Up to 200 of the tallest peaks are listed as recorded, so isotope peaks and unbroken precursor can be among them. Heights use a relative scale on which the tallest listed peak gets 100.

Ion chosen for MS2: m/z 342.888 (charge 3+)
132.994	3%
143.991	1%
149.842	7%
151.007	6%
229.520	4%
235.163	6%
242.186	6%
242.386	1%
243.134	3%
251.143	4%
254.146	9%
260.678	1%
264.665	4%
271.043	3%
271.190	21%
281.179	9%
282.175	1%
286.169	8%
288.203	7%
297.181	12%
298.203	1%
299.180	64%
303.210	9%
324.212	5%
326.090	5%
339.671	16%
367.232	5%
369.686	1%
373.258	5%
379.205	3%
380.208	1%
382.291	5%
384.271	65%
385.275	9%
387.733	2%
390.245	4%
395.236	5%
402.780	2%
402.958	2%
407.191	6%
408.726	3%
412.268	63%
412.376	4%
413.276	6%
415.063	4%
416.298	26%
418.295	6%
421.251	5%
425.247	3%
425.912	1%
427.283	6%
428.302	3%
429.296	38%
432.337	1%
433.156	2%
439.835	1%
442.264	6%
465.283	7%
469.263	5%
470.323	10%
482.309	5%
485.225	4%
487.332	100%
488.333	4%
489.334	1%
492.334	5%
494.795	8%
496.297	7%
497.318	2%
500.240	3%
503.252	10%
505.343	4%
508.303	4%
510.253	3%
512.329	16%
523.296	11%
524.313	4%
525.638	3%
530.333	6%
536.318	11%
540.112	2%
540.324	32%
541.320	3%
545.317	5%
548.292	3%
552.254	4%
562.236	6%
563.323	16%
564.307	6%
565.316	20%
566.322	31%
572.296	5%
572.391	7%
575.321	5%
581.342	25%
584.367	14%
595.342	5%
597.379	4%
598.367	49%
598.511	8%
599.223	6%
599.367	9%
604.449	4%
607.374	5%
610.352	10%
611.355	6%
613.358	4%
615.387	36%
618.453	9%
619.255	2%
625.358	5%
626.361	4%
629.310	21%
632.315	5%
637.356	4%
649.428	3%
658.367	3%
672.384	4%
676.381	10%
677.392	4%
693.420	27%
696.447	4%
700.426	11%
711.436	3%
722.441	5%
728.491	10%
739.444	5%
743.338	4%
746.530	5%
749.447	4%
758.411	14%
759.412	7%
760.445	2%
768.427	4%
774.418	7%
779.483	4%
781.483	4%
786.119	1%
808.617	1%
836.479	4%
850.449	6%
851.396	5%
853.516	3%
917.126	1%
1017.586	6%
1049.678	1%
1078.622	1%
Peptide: RAALQALKR, almost certain
Monoisotopic mass: 1025.6458 Da
Intensity explained: 42%
Bonds covered: 5 of 8
Fragment annotation:
  303.21 y2
  416.30 y3
  487.33 y4
  615.39 y5
  728.49 y6
  299.18 b3
  412.27 b4
  540.32 b5
  598.37 y5-NH3
  711.44 y6-NH3
  853.52 y8-NH3
  395.24 b4-NH3
  523.30 b5-NH3
  297.18 b6-H2O++
  271.19 a3
  384.27 a4
  512.33 a5
  385.28 a4 isotope
  488.33 y4 isotope
  489.33 y4 2nd isotope
  599.37 y5-NH3 isotope

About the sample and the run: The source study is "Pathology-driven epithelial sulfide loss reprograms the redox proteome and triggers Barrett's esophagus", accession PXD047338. The analysed material came from Homo sapiens. Sample conditions: material: esophageal biopsy. The proteins were cleaved with trypsin. What were the spectra measured on? timsTOF Pro 2.